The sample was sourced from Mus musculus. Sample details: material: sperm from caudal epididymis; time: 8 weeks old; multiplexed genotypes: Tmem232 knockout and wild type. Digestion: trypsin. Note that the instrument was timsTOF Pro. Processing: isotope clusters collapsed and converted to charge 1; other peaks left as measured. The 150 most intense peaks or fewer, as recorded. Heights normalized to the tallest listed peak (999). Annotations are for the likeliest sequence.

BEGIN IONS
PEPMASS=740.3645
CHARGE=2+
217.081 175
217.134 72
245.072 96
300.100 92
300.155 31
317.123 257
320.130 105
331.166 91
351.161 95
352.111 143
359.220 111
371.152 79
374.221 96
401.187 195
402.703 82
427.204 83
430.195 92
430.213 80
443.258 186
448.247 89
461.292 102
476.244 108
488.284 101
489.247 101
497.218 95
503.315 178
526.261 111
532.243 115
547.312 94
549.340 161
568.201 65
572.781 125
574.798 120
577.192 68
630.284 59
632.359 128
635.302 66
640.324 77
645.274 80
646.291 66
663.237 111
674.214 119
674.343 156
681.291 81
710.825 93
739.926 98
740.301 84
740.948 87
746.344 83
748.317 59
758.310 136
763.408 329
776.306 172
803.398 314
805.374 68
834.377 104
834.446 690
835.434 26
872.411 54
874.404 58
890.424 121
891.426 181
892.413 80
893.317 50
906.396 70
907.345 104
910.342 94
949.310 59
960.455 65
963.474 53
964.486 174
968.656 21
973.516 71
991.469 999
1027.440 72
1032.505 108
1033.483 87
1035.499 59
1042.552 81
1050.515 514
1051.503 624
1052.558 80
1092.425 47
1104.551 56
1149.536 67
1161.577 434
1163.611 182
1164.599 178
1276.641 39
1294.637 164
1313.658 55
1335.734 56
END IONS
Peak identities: 503.315 [y4], 632.359 [y5], 763.408 [y6], 834.446 [y7], 963.474 [y8], 1050.515 [y9], 1163.611 [y10], 1294.637 [y11], 317.123 [b3], 430.213 [b4], 646.291 [b6], 1092.425 [b10], 1032.505 [y9-H2O], 1033.483 [y9-NH3], 1276.641 [y11-H2O], 300.100 [b3-NH3]
ID: ANMLSEAMEDLKK
Conf.: very high
Elemental formula: C61H106N16O22S2 | Monoisotopic mass: 1478.7109 Da | Explained intensity: 25% | Bond coverage: 9 of 12 | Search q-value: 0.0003 | Species: Mus musculus | Residues the ladder does not order: A1-N2, L11-K13